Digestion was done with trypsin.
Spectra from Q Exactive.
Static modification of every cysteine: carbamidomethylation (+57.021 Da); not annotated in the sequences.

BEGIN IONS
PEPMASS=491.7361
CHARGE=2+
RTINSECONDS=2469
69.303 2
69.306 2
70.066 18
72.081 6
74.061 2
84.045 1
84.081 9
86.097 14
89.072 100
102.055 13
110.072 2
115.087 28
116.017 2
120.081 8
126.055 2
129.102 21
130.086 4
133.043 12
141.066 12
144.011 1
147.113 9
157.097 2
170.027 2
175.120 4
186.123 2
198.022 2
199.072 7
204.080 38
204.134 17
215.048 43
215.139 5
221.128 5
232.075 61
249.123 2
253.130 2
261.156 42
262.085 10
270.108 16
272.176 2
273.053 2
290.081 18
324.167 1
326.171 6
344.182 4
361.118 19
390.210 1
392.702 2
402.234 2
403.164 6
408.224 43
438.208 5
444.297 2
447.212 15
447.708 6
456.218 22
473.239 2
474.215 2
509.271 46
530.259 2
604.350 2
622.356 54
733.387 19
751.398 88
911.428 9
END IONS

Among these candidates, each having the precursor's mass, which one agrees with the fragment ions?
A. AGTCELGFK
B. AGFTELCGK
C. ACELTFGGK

C, which is ACELTFGGK.

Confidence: very high
Assigned peaks: 74.061 -> T immonium; 84.045 -> E-H2O immonium; 84.081 -> K-NH3 immonium; 86.097 -> L/I immonium; 102.055 -> E immonium; 120.081 -> F immonium; 129.102 -> y1-H2O; 130.086 -> y1-NH3; 133.043 -> C(cam) immonium; 147.113 -> y1; 186.123 -> y2-H2O; 204.080 -> a2; 204.134 -> y2; 215.139 -> LT internal; 221.128 -> TF-CO internal; 232.075 -> b2; 249.123 -> TF internal; 261.156 -> y3; 262.085 -> CE-CO internal; 290.081 -> CE internal; 326.171 -> ELT-H2O internal; 344.182 -> ELT internal; 361.118 -> b3; 390.210 -> y4-H2O; 403.164 -> CEL internal; 408.224 -> y4; 447.212 -> y8-H2O^2; 447.708 -> y8-NH3^2; 456.218 -> y8^2; 509.271 -> y5; 604.350 -> y6-H2O; 622.356 -> y6; 733.387 -> y7-H2O; 751.398 -> y7; 911.428 -> y8